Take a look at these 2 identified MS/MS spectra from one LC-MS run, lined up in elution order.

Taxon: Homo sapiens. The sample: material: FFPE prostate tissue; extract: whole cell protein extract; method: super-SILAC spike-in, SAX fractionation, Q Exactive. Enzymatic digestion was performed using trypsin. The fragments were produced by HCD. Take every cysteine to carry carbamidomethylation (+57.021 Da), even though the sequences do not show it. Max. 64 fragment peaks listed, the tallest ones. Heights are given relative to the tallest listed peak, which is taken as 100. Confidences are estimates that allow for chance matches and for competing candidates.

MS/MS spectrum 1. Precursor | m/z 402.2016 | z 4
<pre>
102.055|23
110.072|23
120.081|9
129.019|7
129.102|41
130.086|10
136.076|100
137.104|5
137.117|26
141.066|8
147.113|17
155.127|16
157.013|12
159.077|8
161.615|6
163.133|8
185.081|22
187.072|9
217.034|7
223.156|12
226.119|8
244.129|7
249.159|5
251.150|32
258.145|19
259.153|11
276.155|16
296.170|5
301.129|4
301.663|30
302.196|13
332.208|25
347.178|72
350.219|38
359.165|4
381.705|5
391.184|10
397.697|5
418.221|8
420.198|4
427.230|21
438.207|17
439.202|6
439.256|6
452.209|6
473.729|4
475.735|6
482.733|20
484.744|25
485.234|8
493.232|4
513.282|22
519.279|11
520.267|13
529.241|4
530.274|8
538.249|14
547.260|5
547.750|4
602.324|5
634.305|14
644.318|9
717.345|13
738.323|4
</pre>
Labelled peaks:
102.055 imm(E)
110.072 imm(H)
129.102 y_1-18
130.086 y_1-17
136.076 imm(Y)
147.113 y_1
223.156 a_2
244.129 DK internal
251.150 b_2
258.145 y_2-18
276.155 y_2
332.208 b_3-18
350.219 b_3
381.705 y_6^2
391.184 y_3
397.697 p-18^4
473.729 y_8-18^2
482.733 y_8^2
513.282 b_4
519.279 y_4
538.249 y_9-18^2
547.260 y_9^2
634.305 y_5
Call: HLVYESDKN[Deamidated]KDEK
Probability: 99%
Intensity explained: 50%

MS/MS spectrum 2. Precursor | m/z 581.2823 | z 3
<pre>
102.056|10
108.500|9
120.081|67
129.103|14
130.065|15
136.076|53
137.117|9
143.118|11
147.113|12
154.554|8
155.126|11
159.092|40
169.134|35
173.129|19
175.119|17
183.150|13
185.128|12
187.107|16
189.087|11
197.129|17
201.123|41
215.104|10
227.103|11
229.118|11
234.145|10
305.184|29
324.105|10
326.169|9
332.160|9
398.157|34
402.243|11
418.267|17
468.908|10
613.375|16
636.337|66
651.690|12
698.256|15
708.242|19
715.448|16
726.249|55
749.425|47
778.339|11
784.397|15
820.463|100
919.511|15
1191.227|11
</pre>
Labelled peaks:
129.103 y_1-18
136.076 imm(Y)
147.113 y_1
159.092 imm(W)
169.134 PV-28 internal
185.128 AI internal
197.129 PV internal
201.123 y_4-17^2
234.145 y_2
305.184 y_3
324.105 b_2
418.267 y_4
636.337 y_6
708.242 b_5-18
726.249 b_5
749.425 y_7
820.463 y_8
Call: YCN[Deamidated]TWPVAISMLASK
Probability: 99%
Intensity explained: 57%